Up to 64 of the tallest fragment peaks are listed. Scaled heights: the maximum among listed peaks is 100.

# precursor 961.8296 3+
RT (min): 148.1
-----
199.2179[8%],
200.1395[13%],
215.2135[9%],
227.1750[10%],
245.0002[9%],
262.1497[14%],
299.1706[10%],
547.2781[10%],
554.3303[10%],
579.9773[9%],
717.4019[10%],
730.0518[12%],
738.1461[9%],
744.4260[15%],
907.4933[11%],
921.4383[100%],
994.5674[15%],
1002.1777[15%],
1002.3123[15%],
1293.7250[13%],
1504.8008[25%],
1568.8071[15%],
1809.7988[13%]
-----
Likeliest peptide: VKTDEETGQTLIAGM[Oxidation]GELHLEILVDR (60%) or another sequence or form (40%)
Observed mass: 2882.467 Da
Marked peaks: [(744.43, "y(6)"), (994.57, "y(8)"), (554.33, "y(9)²⁺"), (1293.73, "y(11)"), (1568.81, "y(14)")]

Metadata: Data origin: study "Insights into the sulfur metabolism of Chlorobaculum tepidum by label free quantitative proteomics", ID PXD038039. This sample is of Chlorobaculum tepidum TLS origin. Sample details: material: whole cell lysate; time: 20 hours post incubation. For digestion, trypsin was used. The data were collected using HCD fragmentation.